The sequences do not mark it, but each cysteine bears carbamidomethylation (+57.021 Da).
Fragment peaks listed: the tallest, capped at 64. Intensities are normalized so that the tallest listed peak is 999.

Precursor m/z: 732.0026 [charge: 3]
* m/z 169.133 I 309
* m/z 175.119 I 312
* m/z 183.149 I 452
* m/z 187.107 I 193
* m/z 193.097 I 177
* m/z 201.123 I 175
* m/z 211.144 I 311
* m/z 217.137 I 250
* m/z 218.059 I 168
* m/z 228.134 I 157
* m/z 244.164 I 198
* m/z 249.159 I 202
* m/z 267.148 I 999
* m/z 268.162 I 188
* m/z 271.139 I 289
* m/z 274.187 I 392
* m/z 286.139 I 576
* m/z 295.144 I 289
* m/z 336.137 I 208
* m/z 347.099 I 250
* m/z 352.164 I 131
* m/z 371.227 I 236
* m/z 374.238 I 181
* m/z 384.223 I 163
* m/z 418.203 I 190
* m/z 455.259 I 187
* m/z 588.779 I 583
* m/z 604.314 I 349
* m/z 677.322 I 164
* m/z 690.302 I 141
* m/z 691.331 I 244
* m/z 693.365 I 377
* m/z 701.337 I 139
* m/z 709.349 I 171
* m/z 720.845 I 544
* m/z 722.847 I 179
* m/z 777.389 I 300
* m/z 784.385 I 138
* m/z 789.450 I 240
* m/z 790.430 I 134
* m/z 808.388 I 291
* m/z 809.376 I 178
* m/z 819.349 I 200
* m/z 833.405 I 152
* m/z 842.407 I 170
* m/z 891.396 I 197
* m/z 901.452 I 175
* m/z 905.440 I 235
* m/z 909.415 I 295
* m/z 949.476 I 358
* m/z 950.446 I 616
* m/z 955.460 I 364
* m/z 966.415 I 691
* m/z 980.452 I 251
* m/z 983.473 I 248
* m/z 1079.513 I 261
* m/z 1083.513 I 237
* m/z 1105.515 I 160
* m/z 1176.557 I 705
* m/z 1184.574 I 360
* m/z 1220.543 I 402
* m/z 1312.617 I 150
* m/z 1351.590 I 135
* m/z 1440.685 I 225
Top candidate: FFGCELGAQTQFDFKNER [99%]
Modified residues: only the fixed ones
Molecular formula: C98H140N26O30S
Matched intensity: 28%
Bond coverage: 12 of 17
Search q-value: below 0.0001
Measured neutral mass: 2192.986 Da
Order not fixed by the main ion series: C4-E5, G7-A8, F14-K15, N16-E17
Annotated peaks: 175.119 = y1 | 418.203 = y3 | 693.365 = y5 | 808.388 = y6 | 955.460 = y7 | 1083.513 = y8 | 1184.574 = y9 | 1312.617 = y10 | 1440.685 = y12 | 720.845 = y12^2 | 777.389 = y13^2 | 295.144 = b2 | 352.164 = b3 | 267.148 = a2 | 347.099 = int(GCE)
Probably co-isolated: IGDIPSSSICNVCNSTINLK, 3+, precursor 731.36. Ions: 286.139 = b3 | 374.238 = y3 | 789.450 = y7 | 949.476 = y8

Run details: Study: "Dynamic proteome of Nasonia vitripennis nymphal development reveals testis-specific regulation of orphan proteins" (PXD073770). This one is from Nasonia vitripennis. For digestion, trypsin was used. Measurements were performed with Q Exactive HF as the instrument.